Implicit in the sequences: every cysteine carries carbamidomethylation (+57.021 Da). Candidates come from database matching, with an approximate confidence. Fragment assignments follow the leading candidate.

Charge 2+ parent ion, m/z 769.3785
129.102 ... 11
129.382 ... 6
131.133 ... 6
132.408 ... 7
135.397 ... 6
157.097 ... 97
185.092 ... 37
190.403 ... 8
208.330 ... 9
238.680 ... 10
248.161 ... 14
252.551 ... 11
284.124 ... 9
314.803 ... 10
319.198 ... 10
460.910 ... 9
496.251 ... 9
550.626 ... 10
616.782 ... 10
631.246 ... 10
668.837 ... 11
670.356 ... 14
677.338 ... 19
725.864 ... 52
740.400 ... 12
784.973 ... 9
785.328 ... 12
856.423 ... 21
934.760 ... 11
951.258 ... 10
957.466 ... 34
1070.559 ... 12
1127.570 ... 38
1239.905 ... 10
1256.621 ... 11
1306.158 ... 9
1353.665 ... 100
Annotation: 248.161 = y2 +TK | 319.198 = y3 +A | 670.356 = y6 +GFF | 856.423 = y8 +GE | 957.466 = y9 +T | 1070.559 = y10 +L | 1127.570 = y11 +G | 1256.621 = y12 +E | 1353.665 = y13 +P | 677.338 = y13^2 | 725.864 = y14^2 +P | 185.092 = b2 +SP | 129.102 = y1-H2O | 157.097 = a2 | 284.124 = int PEG
Candidate: SPPEGLTGEGFFATK (confidence 0.99)
Modified residues: none | Intensity explained: 70% | Cleavages seen: 10 of 14 | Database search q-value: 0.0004 | Neutral mass: 1536.742 Da | Order not shown by the fragments: G8-E9, G10-F12, T14-K15

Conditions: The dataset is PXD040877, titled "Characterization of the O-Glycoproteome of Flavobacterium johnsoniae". The sample derives from Flavobacterium johnsoniae UW101. Experimental condition: strain: UW101; extract: SDS-PAGE gel bands, trypsin digest. Cleaved with trypsin. The instrument in this experiment was Orbitrap Fusion Lumos.